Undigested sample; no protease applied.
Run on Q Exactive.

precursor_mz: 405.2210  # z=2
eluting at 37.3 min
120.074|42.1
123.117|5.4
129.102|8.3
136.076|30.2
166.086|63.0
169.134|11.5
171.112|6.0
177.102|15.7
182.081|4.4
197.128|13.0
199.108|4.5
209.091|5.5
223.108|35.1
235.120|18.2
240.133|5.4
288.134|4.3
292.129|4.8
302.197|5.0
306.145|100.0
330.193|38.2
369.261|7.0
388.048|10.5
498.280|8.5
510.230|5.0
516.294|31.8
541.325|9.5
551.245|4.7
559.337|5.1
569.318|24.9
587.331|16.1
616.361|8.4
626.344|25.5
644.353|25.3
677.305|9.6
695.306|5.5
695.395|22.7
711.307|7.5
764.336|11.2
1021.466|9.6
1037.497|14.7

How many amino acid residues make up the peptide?
8 residues in total.

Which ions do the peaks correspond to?
166.086 [y1 +F], 223.108 [y2 +G], 235.120 [b2 +HP], 516.294 [b5 +LPA], 587.331 [b6 +A], 644.353 [b7 +G], 330.193 [b3-H2O], 498.280 [b5-H2O], 569.318 [b6-H2O], 626.344 [b7-H2O], 559.337 [a6], 616.361 [a7], 240.133 [int PAA]

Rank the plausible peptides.
HPLPAAGF
Posterior probability: 0.99